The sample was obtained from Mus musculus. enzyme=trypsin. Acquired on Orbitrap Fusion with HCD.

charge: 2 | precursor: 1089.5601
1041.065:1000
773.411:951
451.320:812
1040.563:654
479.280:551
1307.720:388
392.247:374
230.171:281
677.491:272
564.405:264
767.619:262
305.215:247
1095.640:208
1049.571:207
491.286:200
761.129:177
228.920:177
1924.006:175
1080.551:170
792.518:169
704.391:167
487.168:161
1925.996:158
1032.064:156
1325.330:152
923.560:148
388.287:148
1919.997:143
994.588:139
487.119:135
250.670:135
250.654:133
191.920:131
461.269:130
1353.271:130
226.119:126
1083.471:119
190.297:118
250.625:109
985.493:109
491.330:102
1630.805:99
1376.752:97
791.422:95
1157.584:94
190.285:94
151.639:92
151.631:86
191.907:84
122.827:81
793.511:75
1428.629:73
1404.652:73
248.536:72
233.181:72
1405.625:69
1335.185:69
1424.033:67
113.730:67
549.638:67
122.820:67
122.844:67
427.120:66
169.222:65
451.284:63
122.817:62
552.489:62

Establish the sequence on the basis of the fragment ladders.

Precursor at m/z 1089.5601 and 2+, hence neutral mass 2177.106 Da.

For the y series, read from the C-terminus and start from water plus a proton (19.018):
y1 451.320: +432.302 = K(+304.21)
y2 564.405: +113.085 = L/I
y3 677.491: +113.086 = L/I
y4 792.518: +115.027 = D
y5 923.560: +131.042 = M
y6 994.588: +71.028 = A
y7 1095.640: +101.052 = T
y9 1307.720: +212.080 = a gap that could be D + P
What is left from the last y ion to MH+: 870.39 = a gap that this step does not resolve

b series, N-terminal end first, starting from the mass of a proton (1.007):
b1 392.247: +391.240 = S with the terminal +304.21
b2 479.280: +87.033 = S
b4 704.391: +225.111 = a gap that could be P + Q
b? 1083.471: +379.080 = a gap that this step does not resolve

Across the two ladders, b 704.391 to the complement of y 1307.720: 167.01 = S(+79.97)

These steps get as far as (+304.21)-SS(225.111 Da)S(+79.97)(212.080 Da)TAMDLLK(+304.21), leaving the gaps open. Mass does not tell L from I, so L stands for either.

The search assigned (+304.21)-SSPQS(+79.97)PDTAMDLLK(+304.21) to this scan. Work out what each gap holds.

PQ weighs 225.111, for the gap of 225.111.
PD weighs 212.080, for the gap of 212.080.
The peptide's calculated mass is 2177.094 Da.

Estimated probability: 99%
Peak identities: prec-H3PO4^2 isotope 1041.065 | b5-H3PO4 773.411 | y1 451.320 | prec-H3PO4^2 1040.563 | b2 479.280 | y9 1307.720 | b1 392.247 | y3 677.491 | y2 564.405 | tag ion 305.215 | y7 1095.640 | prec-H2O^2 1080.551 | y4 792.518 | b4 704.391 | y5 923.560 | y6 994.588 | b2-H2O 461.269 | int PQ 226.119 | b7 1083.471 | b7-H3PO4 985.493 | y10-H3PO4 1376.752 | b9-H3PO4 1157.584 | a2 451.284